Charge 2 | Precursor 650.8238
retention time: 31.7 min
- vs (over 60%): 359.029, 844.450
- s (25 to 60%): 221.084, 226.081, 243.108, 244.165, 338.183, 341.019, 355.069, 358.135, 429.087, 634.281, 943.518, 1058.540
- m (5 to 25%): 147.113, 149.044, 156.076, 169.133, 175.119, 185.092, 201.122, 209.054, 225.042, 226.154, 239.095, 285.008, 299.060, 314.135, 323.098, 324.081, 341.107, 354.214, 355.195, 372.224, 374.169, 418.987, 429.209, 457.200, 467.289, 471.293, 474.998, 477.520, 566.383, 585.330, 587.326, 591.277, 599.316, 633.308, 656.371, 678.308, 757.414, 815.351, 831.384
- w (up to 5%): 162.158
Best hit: NQDVSTANVQPK
Probability: 99%
Mods: none; Molecular formula: C53H89N17O21; Monoisotopic mass: 1299.6419 Da; Precursor error: -6.8 ppm; Intensity explained: 42%; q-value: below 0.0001; Order not shown by the fragments: N1-Q2
Fragment annotation:
147.11 y1
244.17 y2
372.22 y3
471.29 y4
585.33 y5
656.37 y6
757.41 y7
844.45 y8
943.52 y9
1058.54 y10
243.11 b2
358.14 b3
457.20 b4
226.15 y2-18
354.21 y3-18
355.20 y3-17
226.08 b2-17
341.11 b3-17
429.21 a4

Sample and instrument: The sample is from Cricetulus griseus. The digestion used trypsin. Precursors were fragmented using HCD; instrument: Orbitrap Eclipse.